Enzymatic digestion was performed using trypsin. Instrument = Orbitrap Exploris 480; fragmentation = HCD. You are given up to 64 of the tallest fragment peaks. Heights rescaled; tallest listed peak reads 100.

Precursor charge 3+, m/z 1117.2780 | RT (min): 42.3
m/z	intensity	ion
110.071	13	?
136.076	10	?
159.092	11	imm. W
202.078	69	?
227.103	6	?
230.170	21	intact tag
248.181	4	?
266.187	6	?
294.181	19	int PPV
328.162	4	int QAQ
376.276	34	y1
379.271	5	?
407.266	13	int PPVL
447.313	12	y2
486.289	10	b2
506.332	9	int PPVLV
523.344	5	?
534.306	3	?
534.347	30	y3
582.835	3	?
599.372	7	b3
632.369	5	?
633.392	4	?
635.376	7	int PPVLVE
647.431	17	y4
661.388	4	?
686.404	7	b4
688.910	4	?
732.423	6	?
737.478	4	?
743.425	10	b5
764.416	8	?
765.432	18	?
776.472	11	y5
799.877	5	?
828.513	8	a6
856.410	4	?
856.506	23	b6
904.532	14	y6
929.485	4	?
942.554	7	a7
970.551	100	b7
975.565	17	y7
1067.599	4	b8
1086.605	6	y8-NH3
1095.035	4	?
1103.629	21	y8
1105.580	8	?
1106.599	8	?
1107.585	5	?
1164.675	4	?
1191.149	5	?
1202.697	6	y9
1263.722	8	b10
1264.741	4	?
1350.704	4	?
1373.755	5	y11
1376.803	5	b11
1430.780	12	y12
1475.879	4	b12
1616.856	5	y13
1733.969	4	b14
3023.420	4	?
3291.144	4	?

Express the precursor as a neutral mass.
(m/z − 1.00728) × 3 = 3348.812 Da.

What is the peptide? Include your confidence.
[TMT6plex]-QQLSGLNPPVLVEEWGGNVQAQEISAK[TMT6plex] (very strong)